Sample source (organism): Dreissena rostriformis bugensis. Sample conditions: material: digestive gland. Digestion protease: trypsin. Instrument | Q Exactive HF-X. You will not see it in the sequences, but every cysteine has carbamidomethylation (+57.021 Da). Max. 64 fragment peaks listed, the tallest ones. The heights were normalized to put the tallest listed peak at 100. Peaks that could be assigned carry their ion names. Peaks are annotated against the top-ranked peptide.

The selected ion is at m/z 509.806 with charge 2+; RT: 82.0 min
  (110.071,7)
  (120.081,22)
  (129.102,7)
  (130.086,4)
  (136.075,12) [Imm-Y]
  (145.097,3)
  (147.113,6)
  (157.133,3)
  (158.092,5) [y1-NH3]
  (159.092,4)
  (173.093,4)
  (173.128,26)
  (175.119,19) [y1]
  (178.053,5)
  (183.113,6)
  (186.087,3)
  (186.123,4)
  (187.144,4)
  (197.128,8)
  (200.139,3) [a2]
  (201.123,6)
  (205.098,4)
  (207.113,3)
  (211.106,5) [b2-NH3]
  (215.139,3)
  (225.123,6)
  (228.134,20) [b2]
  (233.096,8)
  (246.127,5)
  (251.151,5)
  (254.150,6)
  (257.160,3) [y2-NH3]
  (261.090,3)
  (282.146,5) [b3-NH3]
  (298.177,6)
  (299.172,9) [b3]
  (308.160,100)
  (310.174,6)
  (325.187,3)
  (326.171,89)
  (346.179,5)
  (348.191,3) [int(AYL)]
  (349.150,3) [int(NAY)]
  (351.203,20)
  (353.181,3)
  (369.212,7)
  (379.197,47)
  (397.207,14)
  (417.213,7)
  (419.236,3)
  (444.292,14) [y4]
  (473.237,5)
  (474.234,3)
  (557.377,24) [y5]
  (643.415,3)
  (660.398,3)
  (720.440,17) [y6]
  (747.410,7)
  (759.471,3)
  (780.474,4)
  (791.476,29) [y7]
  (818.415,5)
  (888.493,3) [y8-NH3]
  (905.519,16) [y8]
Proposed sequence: INAYLAVVR [99%]
Calculated monoisotopic mass: 1017.5971 Da | Cleavages seen: 6 of 8 | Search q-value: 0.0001 | Source protein: Vitellogenin domain-containing protein (DPMN_105049, A0A9D4HE65) | Measured neutral mass: 1017.597 Da